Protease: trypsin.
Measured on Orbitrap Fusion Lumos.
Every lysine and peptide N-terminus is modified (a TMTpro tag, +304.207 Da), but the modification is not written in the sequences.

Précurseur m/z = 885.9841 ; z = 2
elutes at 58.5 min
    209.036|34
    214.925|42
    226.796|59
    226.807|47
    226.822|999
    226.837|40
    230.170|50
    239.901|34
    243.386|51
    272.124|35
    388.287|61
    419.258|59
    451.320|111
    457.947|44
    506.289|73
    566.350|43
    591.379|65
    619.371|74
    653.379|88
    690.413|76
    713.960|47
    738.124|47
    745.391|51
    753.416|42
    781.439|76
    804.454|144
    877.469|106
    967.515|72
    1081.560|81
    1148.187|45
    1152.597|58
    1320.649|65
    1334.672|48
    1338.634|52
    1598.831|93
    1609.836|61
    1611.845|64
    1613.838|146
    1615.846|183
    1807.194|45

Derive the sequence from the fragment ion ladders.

Charge 2+ and m/z 885.9841 put the neutral mass of the precursor at 1769.954 Da.

Reading from the C-terminal end, the y series starts at water plus a proton (19.018):
y1 451.320: +432.302 = K(+304.21)
y2 566.350: +115.030 = D
y3 653.379: +87.029 = S
y4 781.439: +128.060 = Q
y5 967.515: +186.076 = W
y6 1081.560: +114.045 = N
y7 1152.597: +71.037 = A
From the last y ion to the whole peptide (MH+): 618.36 = a gap consistent with Q + W, after taking off the terminal +304.21

The b-ion series, read from the N-terminus, with a start of 1.007 (one proton):
b1 419.258: +418.251 = N with the terminal +304.21
b2 506.289: +87.031 = S
b3 619.371: +113.082 = L/I
b4 690.413: +71.042 = A
b5 804.454: +114.041 = N
b? 1320.649: +516.195 = an unresolved gap
Going from the last b ion to the whole peptide (MH+ minus water): 432.30 = K(+304.21)

Matched to NSLANWQSDK, 1769.956 Da calc. The masses do not tell L from I, so that choice is not read from the ladders.

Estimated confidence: secure, 99%
Fragment ions: b1 = 419.258 | y1 = 451.320 | b2 = 506.289 | y2 = 566.350 | a3 = 591.379 | b3 = 619.371 | y3 = 653.379 | b4 = 690.413 | y4 = 781.439 | b5 = 804.454 | precursor-NH3++ = 877.469 | y5 = 967.515 | y6 = 1081.560 | y7 = 1152.597 | b9 = 1320.649